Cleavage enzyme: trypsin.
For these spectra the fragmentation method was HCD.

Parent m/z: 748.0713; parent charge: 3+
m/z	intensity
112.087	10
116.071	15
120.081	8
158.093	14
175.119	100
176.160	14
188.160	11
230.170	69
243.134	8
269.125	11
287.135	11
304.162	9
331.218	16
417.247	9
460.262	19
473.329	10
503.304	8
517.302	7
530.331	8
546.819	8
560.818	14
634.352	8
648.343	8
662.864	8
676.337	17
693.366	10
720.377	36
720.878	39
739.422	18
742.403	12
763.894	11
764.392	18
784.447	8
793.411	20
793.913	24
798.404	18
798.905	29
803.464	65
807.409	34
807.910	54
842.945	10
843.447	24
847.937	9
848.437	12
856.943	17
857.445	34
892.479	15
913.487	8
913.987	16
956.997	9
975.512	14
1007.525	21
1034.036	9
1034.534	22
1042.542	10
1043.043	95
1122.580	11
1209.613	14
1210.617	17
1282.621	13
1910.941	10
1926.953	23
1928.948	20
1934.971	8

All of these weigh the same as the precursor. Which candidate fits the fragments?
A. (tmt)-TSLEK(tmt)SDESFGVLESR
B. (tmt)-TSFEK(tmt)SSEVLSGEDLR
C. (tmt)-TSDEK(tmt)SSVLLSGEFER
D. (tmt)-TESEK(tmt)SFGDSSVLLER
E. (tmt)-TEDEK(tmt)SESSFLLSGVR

(tmt)-TESEK(tmt)SFGDSSVLLER, labeled D.

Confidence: 0.99
Peak identities:
- 175.12: y1
- 304.16: y2
- 417.25: y3
- 530.33: y4
- 803.46: y7
- 975.51: y9
- 1122.58: y10
- 1209.61: y11
- 331.22: b1
- 460.26: b2
- 676.34: b4
- 517.30: b5 2+
- 560.82: b6 2+
- 634.35: b7 2+
- 662.86: b8 2+
- 720.38: b9 2+
- 763.89: b10 2+
- 807.41: b11 2+
- 856.94: b12 2+
- 913.49: b13 2+
- 158.09: y1-NH3
- 287.14: y2-NH3
- 798.40: b11-H2O 2+
- 847.94: b12-H2O 2+
- 848.44: b12-NH3 2+
- 648.34: a4
- 742.40: precursor-NH3 3+
- 243.13: internal-LE
- 112.09: R-NH3 immonium
- 120.08: F immonium
- 230.17: cleaved tag
- 720.88: b9 2+ isotope
- 764.39: b10 2+ isotope
- 798.91: b11-H2O 2+ isotope
- 807.91: b11 2+ isotope
- 857.45: b12 2+ isotope
- 913.99: b13 2+ isotope
- 1210.62: y11 isotope